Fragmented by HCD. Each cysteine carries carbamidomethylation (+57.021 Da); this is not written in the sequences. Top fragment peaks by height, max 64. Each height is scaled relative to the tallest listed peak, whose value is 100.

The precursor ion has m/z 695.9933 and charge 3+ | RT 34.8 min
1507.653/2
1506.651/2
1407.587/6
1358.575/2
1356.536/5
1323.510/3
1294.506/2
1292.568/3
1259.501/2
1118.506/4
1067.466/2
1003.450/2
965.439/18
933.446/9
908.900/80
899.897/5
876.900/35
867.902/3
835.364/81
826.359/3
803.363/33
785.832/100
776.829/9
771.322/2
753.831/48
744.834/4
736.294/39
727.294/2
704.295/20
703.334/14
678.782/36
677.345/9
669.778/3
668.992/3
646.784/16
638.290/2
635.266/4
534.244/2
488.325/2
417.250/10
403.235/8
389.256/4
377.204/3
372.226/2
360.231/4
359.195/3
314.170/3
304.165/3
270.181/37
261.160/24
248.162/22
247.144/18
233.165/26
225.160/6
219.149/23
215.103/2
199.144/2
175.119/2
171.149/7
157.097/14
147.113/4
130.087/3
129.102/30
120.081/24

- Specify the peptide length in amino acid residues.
  18 amino acid residues.

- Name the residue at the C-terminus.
  K, lysine.

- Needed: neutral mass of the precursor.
  Evaluating 3 × (m/z − 1.00728) gives 2084.958 Da.

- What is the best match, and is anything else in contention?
  #1 GVIFVVDSSDEERM(ox)EETK: 99%

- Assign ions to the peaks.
  120.081 (imm(F)), 129.102 (a2), 130.087 (y1-NH3), 147.113 (y1), 157.097 (b2), 171.149 (int VV-CO), 199.144 (int VV), 215.103 (int VD), 219.149 (int FV-CO), 233.165 (int IF-CO), 247.144 (int FV), 248.162 (y2), 261.160 (int IF), 270.181 (b3), 314.170 (int VVD), 359.195 (y3-H2O), 360.231 (int VIF), 377.204 (y3), 389.256 (a4), 417.250 (b4), 534.244 (y8²⁺), 635.266 (y10²⁺), 646.784 (y11-CH4SO²⁺), 669.778 (y11-H2O²⁺), 678.782 (y11²⁺), 704.295 (y12-CH4SO²⁺), 727.294 (y12-H2O²⁺), 736.294 (y12²⁺), 753.831 (y13-CH4SO²⁺), 776.829 (y13-H2O²⁺), 785.832 (y13²⁺), 803.363 (y14-CH4SO²⁺), 826.359 (y14-H2O²⁺), 835.364 (y14²⁺), 876.900 (y15-CH4SO²⁺), 899.897 (y15-H2O²⁺), 908.900 (y15²⁺), 933.446 (y16-CH4SO²⁺), 965.439 (y16²⁺), 1067.466 (y8), 1292.568 (y11-CH4SO), 1407.587 (y12-CH4SO), 1506.651 (y13-CH4SO), 1507.653 (y13-CH4SO isotope)

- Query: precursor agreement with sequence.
  Calculated m/z: 695.9930; error: +0.4 ppm.

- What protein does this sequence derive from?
  ADP-ribosylation factor-like protein 13B (ARL13B, Q3SXY8), residues 91 to 108.

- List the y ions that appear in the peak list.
  y1, y2, y3, y8, y10, y11, y12, y13, y14, y15 and y16.